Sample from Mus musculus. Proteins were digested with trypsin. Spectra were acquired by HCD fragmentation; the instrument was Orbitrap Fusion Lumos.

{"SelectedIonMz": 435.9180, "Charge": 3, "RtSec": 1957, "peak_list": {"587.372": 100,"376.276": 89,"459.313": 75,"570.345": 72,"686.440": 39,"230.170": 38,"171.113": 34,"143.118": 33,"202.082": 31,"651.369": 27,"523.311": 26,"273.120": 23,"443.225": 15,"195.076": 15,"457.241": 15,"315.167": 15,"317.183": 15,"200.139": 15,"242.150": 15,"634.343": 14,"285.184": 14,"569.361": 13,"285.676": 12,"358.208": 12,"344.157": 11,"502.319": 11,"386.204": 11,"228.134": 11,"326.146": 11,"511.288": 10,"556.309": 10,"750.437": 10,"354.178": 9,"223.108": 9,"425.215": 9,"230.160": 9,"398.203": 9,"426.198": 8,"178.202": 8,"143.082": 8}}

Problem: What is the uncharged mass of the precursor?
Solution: Taking the proton mass 1.00728 off the m/z and then multiplying by 3 gives 1304.732 Da.

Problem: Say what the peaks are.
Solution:
376.276	y1 +K(tmt)
523.311	y2 +M(ox)
651.369	y3 +Q
750.437	y4 +V
171.113	b2 +VA
242.150	b3 +A
443.225	b5 +SN
556.309	b6 +I
459.313	y2-CH4SO
587.372	y3-CH4SO
634.343	y3-NH3
686.440	y4-CH4SO
425.215	b5-H2O
426.198	b5-NH3
143.118	a2
273.120	int ASN
315.167	int SNI
344.157	int AASN
386.204	int ASNI
230.170	whole tag

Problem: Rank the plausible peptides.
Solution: VAASNIVQM(ox)K(tmt)
Match confidence: 0.99
Also possible: none found

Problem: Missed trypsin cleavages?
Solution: No.

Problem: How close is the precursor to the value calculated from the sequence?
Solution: The mass error is -0.3 ppm, as the calculated m/z is 435.9181.

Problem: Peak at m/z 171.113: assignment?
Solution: You are looking at b2 at m/z 171.113, which corresponds to the first 2 residues (VA), charge 1+.